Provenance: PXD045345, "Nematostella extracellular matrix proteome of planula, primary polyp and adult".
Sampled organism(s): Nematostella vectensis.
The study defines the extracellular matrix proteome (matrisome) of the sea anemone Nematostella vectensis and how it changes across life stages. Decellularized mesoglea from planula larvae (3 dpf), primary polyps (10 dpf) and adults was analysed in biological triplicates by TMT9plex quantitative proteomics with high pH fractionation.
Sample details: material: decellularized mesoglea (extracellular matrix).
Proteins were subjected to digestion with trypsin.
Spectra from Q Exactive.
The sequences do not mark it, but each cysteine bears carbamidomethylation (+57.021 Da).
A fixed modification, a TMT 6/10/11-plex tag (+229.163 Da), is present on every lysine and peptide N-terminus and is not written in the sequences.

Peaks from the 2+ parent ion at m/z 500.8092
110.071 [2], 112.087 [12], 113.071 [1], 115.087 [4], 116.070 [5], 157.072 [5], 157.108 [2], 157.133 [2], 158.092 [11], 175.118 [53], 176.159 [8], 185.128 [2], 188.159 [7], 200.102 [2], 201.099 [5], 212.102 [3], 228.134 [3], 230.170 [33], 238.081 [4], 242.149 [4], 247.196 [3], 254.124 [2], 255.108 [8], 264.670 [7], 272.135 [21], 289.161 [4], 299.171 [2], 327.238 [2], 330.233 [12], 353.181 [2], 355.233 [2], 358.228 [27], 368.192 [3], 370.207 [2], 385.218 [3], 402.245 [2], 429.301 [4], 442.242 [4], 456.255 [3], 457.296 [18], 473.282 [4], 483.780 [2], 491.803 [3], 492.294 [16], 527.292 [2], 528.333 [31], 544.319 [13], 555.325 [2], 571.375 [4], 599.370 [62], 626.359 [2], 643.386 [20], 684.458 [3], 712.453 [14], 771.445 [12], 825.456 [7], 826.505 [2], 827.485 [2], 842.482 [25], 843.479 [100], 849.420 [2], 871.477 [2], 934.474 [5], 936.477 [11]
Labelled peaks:
immonium R-NH3: 112.09
y1-H2O+: 157.11
internal AI-CO: 157.13
y1-NH3+: 158.09
y1+: 175.12
internal AI: 185.13
internal IN: 228.13
tag ion: 230.17
internal VAA: 242.15
y2-NH3+: 272.14
y2+: 289.16
internal AIN: 299.17
a1+: 330.23
internal VAAI: 355.23
b1+: 358.23
internal AAIN: 370.21
y3-NH3+: 385.22
y3+: 402.25
a2+: 429.30
y4-NH3+: 456.26
b2+: 457.30
y4+: 473.28
parent-H2O++: 491.80
parent-NH3++: 492.29
y5-NH3+: 527.29
b3+: 528.33
y5+: 544.32
a4+: 571.38
b4+: 599.37
y6-NH3+: 626.36
y6+: 643.39
a5+: 684.46
b5+: 712.45
Call: QVAAINR, 99%
Share of listed intensity explained: 62%; Backbone bonds with an ion: 6 of 6; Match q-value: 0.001; Precursor neutral mass: 999.604 Da; Residues the ladder does not order: none